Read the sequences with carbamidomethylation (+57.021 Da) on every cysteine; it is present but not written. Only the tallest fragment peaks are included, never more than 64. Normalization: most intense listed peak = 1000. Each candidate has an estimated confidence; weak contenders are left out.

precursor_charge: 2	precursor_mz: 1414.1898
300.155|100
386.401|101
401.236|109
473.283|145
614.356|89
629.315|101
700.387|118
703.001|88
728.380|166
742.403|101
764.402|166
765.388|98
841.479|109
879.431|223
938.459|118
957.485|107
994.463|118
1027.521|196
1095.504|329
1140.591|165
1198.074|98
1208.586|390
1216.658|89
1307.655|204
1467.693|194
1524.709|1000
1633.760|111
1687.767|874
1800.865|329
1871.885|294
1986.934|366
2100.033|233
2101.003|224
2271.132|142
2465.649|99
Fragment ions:
y4: 473.283
y6 +QY: 764.402
y7 +D: 879.431
y8 +D: 994.463
y9 +T: 1095.504
y10 +L: 1208.586
y11 +V: 1307.655
y12 +C: 1467.693
y13 +G: 1524.709
y14 +Y: 1687.767
y15 +L: 1800.865
y16 +A: 1871.885
y17 +D: 1986.934
y18 +L: 2100.033
b7: 728.380
b8 +L: 841.479
b10 +DA: 1027.521
a7: 700.387
internal IEG: 300.155
Proposed sequence: VTDIEGLLDALYGCVLTDDQYQAVR [confident]
Mods: only the fixed ones; Precursor mass error: -3.4 ppm; Share of listed intensity explained: 75%; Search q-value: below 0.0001; Measured neutral mass: 2826.365 Da; Residues the ladder does not order: V1-L7, Q20-Y21, Q22-R25

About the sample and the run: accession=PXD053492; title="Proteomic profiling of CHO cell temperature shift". Sample origin: Cricetulus griseus. Protease: trypsin. The instrument in this experiment was Orbitrap Eclipse; ions were fragmented by HCD.